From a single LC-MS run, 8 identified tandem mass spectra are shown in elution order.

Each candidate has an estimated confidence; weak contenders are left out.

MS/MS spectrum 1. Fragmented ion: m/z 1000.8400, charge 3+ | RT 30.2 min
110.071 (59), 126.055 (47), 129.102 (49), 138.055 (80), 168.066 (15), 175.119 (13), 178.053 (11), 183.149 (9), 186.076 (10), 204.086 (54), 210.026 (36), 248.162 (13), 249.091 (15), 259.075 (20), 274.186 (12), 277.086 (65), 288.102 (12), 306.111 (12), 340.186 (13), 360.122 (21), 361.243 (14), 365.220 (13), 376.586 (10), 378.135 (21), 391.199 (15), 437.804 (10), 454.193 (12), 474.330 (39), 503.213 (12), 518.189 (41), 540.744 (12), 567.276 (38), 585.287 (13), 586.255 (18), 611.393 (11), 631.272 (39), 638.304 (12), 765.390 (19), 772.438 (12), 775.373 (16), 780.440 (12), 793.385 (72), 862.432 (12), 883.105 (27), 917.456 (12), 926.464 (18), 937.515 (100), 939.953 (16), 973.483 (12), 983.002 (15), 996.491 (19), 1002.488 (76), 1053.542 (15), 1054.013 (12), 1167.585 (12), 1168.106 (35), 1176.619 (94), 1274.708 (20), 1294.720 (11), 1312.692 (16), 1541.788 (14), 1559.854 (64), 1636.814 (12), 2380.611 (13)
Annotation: 248.16 is y2 +TK, 361.24 is y3 +L, 474.33 is y4 +I, 611.39 is y5 +H, 1274.71 is y11, 1559.85 is y14 +PTS, 780.44 is y14^2+, 1176.62 is y21^2+, 306.11 is b3 +GTM(ox), 129.10 is y1-H2O, 1168.11 is y21-NH3^2+, 288.10 is b3-H2O, 518.19 is b5-H2O, 585.29 is b6-CH4SO, 631.27 is b6-H2O, 340.19 is internal-PLE, 360.12 is internal-TM(ox)E-H2O, 378.14 is internal-TM(ox)E, 110.07 is immonium H
Possible identities:
1. GTM(ox)ETLPLESQTHPTSPHSLQTHILTK [0.90]

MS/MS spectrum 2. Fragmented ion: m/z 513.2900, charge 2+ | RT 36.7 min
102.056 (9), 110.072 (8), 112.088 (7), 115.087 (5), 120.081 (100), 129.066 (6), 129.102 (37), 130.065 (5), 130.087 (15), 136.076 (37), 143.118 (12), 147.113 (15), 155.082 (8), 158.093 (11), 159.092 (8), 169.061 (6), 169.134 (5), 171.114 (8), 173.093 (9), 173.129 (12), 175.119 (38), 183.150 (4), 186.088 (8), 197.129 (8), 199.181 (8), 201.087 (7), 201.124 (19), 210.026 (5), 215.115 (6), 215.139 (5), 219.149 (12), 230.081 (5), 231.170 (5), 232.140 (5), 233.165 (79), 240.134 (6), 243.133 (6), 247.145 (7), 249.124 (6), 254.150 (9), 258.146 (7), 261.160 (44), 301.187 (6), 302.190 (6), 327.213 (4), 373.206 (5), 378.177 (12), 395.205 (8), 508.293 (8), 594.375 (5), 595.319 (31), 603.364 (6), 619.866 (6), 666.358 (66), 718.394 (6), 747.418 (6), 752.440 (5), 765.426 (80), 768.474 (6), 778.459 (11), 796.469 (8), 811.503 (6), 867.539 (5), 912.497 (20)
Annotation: 175.12 is y1 +R, 232.14 is y2 +G, 395.21 is y3 +Y, 508.29 is y4 +L, 595.32 is y5 +S, 666.36 is y6 +A, 765.43 is y7 +V, 912.50 is y8 +F, 261.16 is b2 +IF, 158.09 is y1-NH3, 215.12 is y2-NH3, 378.18 is y3-NH3, 747.42 is y7-H2O, 233.17 is a2, 143.12 is internal-VA-CO, 171.11 is internal-VA, 173.13 is internal-SL-CO, 201.12 is internal-SL, 219.15 is internal-FV-CO, 240.13 is internal-VAS-H2O, 247.15 is internal-FV, 258.15 is internal-VAS, 112.09 is immonium R-NH3, 120.08 is immonium F, 136.08 is immonium Y
Possible identities:
1. IFVASLYGR [0.90]

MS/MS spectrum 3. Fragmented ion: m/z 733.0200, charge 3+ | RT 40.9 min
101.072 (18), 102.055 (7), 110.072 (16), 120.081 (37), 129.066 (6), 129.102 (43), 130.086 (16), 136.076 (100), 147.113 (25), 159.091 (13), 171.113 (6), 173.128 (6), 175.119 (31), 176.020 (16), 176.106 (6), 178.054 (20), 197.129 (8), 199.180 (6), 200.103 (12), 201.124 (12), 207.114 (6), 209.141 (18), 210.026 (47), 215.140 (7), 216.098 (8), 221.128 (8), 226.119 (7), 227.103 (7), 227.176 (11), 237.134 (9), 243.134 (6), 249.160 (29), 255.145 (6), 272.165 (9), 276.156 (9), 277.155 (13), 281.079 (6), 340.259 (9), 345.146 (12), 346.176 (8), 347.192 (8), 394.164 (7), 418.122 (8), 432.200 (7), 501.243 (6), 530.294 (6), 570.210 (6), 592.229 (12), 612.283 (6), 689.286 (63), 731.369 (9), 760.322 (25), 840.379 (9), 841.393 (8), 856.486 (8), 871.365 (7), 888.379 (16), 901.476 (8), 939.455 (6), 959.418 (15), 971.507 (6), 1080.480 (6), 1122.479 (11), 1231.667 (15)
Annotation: 175.12 is y1 +R, 432.20 is y3 +C(cam)P, 592.23 is y4 +C(cam), 689.29 is y5 +P, 345.15 is y5^2+, 760.32 is y6 +A, 888.38 is y7 +Q, 959.42 is y8 +A, 1122.48 is y9 +Y, 277.16 is b2 +YL, 255.15 is y2-NH3, 871.37 is y7-NH3, 346.18 is b3-H2O, 530.29 is b5-H2O, 249.16 is a2, 418.12 is internal-PC(cam)C(cam), 101.07 is immonium Q, 136.08 is immonium Y
Possible identities:
1. YLSLALAQSQYAQAPC(cam)C(cam)PR [0.99]

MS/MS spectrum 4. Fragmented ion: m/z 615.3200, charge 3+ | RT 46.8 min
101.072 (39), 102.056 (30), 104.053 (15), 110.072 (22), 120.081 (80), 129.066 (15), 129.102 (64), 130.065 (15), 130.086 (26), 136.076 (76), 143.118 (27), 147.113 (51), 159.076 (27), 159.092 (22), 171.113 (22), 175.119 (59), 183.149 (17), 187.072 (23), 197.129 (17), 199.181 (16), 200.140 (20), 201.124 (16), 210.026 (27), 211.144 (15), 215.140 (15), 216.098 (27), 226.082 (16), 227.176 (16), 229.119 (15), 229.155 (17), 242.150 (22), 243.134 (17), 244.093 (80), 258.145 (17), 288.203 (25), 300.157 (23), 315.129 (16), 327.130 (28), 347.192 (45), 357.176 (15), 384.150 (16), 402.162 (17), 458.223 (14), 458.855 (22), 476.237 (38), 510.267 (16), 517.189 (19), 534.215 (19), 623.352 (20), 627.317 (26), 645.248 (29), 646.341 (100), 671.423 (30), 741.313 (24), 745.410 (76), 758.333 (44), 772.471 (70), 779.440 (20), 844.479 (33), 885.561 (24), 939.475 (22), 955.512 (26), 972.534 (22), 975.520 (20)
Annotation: 147.11 is y1 +K, 347.19 is y3 +AE, 476.24 is y4 +E, 646.34 is y6 +GI, 745.41 is y7 +V, 844.48 is y8 +V, 972.53 is y9 +Q, 244.09 is b2 +NE, 402.16 is b4 +SA, 517.19 is b5 +D, 645.25 is b6 +Q, 758.33 is b7 +L, 129.10 is y1-H2O, 130.09 is y1-NH3, 258.15 is y2-H2O, 458.22 is y4-H2O, 955.51 is y9-NH3, 226.08 is b2-H2O, 384.15 is b4-H2O, 216.10 is a2, 300.16 is internal-GIE, 315.13 is internal-ADQ, 357.18 is internal-DQL, 101.07 is immonium Q, 102.06 is immonium E
Possible identities:
1. NESADQLIQVVGIEAEK via the M+1 peak [0.90]

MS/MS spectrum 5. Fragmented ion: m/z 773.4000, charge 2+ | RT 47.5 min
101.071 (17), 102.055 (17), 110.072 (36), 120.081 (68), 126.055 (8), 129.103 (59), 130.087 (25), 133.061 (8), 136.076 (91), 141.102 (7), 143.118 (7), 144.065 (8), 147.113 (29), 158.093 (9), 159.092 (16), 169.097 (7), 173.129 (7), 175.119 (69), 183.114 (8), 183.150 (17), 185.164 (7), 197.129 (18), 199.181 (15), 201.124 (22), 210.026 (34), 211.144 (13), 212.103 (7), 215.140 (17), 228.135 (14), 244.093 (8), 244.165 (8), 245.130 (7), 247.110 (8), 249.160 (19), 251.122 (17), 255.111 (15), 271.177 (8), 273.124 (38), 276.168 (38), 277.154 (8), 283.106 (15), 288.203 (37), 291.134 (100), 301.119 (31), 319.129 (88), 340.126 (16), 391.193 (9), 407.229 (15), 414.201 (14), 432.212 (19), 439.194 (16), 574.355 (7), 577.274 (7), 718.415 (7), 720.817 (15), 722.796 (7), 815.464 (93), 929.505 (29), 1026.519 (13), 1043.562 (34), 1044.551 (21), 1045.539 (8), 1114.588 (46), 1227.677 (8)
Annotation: 175.12 is y1 +R, 288.20 is y2 +I, 718.42 is y6, 815.46 is y7 +P, 929.51 is y8 +N, 1043.56 is y9 +N, 1114.59 is y10 +A, 1227.68 is y11 +L, 319.13 is b2 +(ac)-EF, 432.21 is b3 +L, 158.09 is y1-NH3, 271.18 is y2-NH3, 1026.52 is y9-NH3, 301.12 is b2-H2O, 414.20 is b3-H2O, 144.07 is a1, 291.13 is a2, 173.13 is internal-SL-CO, 183.11 is internal-SL-H2O, 197.13 is internal-LT-H2O, 201.12 is internal-SL, 212.10 is internal-NP, 215.14 is internal-LT, 102.06 is immonium E, 120.08 is immonium F
Possible identities:
1. (ac)-EFLANNPSLTEIR [0.99]

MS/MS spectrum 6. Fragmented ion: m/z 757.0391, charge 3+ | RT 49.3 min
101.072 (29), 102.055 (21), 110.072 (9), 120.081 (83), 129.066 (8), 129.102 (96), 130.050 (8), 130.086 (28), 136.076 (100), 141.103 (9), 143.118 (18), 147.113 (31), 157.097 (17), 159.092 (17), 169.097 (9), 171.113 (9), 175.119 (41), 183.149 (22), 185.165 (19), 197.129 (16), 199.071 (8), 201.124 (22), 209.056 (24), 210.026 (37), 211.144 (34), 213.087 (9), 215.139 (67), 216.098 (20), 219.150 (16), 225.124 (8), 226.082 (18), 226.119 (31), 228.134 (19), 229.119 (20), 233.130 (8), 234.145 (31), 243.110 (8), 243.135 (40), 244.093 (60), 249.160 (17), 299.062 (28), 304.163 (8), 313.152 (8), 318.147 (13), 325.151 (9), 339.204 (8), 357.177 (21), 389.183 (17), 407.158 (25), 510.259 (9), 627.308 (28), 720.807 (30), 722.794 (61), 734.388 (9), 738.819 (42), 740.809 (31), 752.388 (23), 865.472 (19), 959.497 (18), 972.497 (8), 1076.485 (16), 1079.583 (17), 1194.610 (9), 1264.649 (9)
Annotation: 147.11 is y1 +K, 234.15 is y2 +S, 510.26 is y4 +FE, 752.39 is y6 +NK, 865.47 is y7 +I, 1079.58 is y9 +DV, 1264.65 is y11 +AN, 243.14 is b2 +LE, 357.18 is b3 +N, 1076.49 is b9, 129.10 is y1-H2O, 130.09 is y1-NH3, 734.39 is y6-H2O, 225.12 is b2-H2O, 215.14 is a2, 407.16 is internal-NEY, 101.07 is immonium Q, 102.06 is immonium E, 120.08 is immonium F, 136.08 is immonium Y
Possible identities:
1. LENEYLDQANDVINKFESK [0.99]

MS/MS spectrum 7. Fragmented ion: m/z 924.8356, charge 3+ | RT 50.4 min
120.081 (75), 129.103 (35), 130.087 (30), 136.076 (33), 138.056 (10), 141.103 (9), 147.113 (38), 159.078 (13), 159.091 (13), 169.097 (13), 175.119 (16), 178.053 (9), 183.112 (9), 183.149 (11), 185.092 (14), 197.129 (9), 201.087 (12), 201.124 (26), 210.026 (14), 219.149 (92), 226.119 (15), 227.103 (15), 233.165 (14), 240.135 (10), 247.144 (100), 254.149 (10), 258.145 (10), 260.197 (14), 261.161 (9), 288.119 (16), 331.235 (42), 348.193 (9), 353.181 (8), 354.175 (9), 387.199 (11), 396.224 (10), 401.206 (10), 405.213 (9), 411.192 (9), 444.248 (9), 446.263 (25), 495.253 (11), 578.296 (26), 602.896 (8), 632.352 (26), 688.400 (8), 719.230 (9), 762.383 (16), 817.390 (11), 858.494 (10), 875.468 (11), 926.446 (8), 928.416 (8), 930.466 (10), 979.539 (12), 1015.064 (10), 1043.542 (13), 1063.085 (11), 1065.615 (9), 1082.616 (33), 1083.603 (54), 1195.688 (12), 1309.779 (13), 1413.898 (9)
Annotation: 147.11 is y1 +K, 260.20 is y2 +I, 331.24 is y3 +A, 446.26 is y4 +N(deam), 688.40 is y6 +LE, 858.49 is y8 +GI, 1083.60 is y10 +PQ, 1309.78 is y12 +II, 979.54 is y18^2+, 1015.06 is y19^2+ +A, 247.14 is b2 +VF, 129.10 is y1-H2O, 130.09 is y1-NH3, 219.15 is a2, 141.10 is internal-PA-CO, 159.08 is internal-SA, 169.10 is internal-PA, 183.11 is internal-IS-H2O, 185.09 is internal-PS, 201.09 is internal-AE, 201.12 is internal-IS, 226.12 is internal-PQ, 227.10 is internal-EP, 233.17 is internal-FI-CO, 261.16 is internal-FI, 288.12 is internal-SAE, 348.19 is internal-FIS, 353.18 is internal-PAPS, 396.22 is internal-IPQG, 401.21 is internal-ISAE, 578.30 is internal-PETHI, 120.08 is immonium F
Possible identities:
1. VFISAEPAPSPETHIIPQGILEN(deam)AIK [0.90]

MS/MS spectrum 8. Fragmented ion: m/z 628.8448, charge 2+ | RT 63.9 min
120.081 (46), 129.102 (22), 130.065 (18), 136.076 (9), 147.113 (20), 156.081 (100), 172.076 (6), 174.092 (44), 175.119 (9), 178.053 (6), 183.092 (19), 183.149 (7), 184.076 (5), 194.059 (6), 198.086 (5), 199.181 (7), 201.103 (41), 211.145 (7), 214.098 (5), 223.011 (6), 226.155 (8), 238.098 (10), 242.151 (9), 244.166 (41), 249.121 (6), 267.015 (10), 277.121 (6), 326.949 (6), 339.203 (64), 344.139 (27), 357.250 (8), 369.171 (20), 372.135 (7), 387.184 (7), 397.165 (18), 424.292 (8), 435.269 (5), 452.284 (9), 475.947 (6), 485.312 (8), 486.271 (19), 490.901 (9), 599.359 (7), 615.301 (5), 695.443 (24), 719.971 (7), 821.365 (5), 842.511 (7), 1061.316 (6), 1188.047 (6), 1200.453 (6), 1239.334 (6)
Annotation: 147.11 is y1 +K, 244.17 is y2 +P, 357.25 is y3 +L, 485.31 is y4 +Q, 695.44 is y6 +PL, 842.51 is y7 +F, 129.10 is y1-H2O, 226.16 is y2-H2O, 397.17 is b2-H2O, 201.10 is a1, 387.18 is a2, 339.20 is internal-PLQ, 452.28 is internal-PLQL, 486.27 is internal-FPLQ, 120.08 is immonium F
Possible identities:
1. (ac)-WWFPLQLPK [0.99]

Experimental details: The sample is from Homo sapiens. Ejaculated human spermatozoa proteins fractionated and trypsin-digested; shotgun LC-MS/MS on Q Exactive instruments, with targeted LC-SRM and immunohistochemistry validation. Recorded for this sample: material: ejaculated spermatozoa. The protease here was trypsin. The fragments were produced by HCD.